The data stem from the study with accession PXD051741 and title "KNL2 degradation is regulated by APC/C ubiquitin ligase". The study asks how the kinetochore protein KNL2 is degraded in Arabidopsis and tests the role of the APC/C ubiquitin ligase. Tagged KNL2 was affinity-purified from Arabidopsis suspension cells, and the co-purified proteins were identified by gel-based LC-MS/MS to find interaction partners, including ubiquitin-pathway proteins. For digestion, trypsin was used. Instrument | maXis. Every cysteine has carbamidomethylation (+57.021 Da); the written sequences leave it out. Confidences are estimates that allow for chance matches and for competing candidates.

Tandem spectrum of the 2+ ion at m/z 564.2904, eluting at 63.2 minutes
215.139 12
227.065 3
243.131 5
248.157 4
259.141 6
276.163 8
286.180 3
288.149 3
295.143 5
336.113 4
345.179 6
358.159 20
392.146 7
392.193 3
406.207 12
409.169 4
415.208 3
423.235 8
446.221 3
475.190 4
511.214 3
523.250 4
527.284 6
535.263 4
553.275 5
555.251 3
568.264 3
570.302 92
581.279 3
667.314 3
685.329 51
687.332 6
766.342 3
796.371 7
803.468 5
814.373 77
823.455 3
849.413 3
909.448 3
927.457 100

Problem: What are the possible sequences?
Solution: SLLEDFFTR, probability 99%

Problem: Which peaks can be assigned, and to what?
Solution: y2-NH3 (259.141), int(FF) (295.143), int(LED) (358.159), int(EDF) (392.146), y3-NH3 (406.207), y3 (423.235), y4-NH3 (553.275), y4 (570.302), y5-H2O (667.314), y5 (685.329), b6-H2O (687.332), y6 (814.373), y7-H2O (909.448), y7 (927.457)

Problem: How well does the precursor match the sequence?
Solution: From the calculated m/z, 564.2902, an error of +0.3 ppm follows.

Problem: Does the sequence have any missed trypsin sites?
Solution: Count: 0.